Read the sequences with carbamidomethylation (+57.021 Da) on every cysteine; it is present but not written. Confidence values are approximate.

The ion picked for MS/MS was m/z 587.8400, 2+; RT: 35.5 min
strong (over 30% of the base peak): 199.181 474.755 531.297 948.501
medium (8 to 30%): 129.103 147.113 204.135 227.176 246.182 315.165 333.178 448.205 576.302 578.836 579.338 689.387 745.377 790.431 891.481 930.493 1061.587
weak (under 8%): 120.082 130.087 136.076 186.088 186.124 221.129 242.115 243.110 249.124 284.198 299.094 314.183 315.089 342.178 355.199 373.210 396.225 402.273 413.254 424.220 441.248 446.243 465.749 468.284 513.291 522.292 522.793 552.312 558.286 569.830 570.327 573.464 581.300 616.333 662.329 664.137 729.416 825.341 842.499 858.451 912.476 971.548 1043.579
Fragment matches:
y1 +K	147.113
y2 +G	204.135
y3 +E	333.178
y4 +D	448.205
y5 +K	576.302
y6 +L	689.387
y7 +T	790.431
y8 +T	891.481
y8++	446.243
y9 +G	948.501
y9++	474.755
y10 +L	1061.587
y10++	531.297
b2 +IL	227.176
b3 +G	284.198
b8	842.499
b9 +E	971.548
y1-H2O	129.103
y1-NH3	130.087
y2-H2O	186.124
y3-H2O	315.165
y5-H2O	558.286
y9-H2O	930.493
y9-H2O++	465.749
y10-H2O	1043.579
y10-H2O++	522.292
b5-H2O	468.284
a2	199.181
prec-H2O++	578.836
internal LGTT	373.210
y10-H2O++ isotope	522.793
prec-H2O++ isotope	579.338
Ranked matches: {"ILGTTLKDEGK": 0.99}
Molecular formula: C51H91N13O18
Monoisotopic mass: 1173.6605 Da
Bonds covered: 10 of 10
Protein match: WD repeat-containing protein 1 (WDR1, O75083)
Residues: 474-484

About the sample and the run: Sample species: Homo sapiens. The peptide ions were fragmented by HCD.